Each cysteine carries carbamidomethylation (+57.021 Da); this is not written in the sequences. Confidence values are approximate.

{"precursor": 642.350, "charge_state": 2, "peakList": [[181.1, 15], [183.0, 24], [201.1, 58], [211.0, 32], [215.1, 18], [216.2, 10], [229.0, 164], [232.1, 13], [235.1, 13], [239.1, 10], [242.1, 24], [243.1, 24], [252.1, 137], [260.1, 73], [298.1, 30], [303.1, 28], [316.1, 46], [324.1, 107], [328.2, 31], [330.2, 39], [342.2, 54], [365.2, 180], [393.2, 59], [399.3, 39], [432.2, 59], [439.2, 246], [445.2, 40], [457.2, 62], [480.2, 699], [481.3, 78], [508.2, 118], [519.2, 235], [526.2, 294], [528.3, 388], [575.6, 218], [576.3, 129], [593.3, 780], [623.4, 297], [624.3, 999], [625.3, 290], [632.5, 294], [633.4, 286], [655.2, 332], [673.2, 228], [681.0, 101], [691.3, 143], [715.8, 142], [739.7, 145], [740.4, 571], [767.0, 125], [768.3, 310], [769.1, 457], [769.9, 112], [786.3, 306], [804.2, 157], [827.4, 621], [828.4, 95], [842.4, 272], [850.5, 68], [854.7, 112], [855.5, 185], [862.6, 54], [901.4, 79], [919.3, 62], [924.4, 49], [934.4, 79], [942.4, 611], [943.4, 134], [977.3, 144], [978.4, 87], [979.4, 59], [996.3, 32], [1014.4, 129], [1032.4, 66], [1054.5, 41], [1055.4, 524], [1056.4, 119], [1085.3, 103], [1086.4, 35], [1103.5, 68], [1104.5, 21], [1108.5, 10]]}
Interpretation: EVLDSFLDLAR[Label:13C(6)] [99%]
Mods: a heavy SILAC label on R11
Explained intensity: 54%
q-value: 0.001
Source protein: Neutral amino acid transporter B(0) (SLC1A5, Q15758)
Neutral mass: 1282.685 Da
Residues whose order the peaks leave open: E1-V2
Annotation: y1+ = 181.1 | y2+ = 252.1 | y3+ = 365.2 | y4+ = 480.2 | y5+ = 593.3 | y6+ = 740.4 | y7+ = 827.4 | y8+ = 942.4 | y9+ = 1055.4 | y9++ = 528.3 | b2+ = 229.0 | b3+ = 342.2 | b4+ = 457.2 | b6+ = 691.3 | b7+ = 804.2 | b8+ = 919.3 | b9+ = 1032.4 | b10+ = 1103.5 | y2-NH3+ = 235.1 | y5-NH3+ = 576.3 | y8-H2O+ = 924.4 | b2-H2O+ = 211.0 | b3-H2O+ = 324.1 | b4-H2O+ = 439.2 | b5-H2O+ = 526.2 | b6-H2O+ = 673.2 | b7-H2O+ = 786.3 | b8-H2O+ = 901.4 | b9-H2O+ = 1014.4 | a2+ = 201.1 | y4+ iso1 = 481.3 | y7+ iso1 = 828.4 | y8+ iso1 = 943.4 | y9+ iso1 = 1056.4 | b10+ iso1 = 1104.5

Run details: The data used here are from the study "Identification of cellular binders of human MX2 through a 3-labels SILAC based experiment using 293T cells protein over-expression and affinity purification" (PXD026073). Organism(s): Homo sapiens. Conditions of this sample: strain: 293T; material: cell lysate; extract: streptavidin affinity purification. The peptides come from proteins digested with trypsin. Mass spectrometer: LTQ Orbitrap Velos. Fragments were measured at unit resolution, so match them within 0.5 m/z.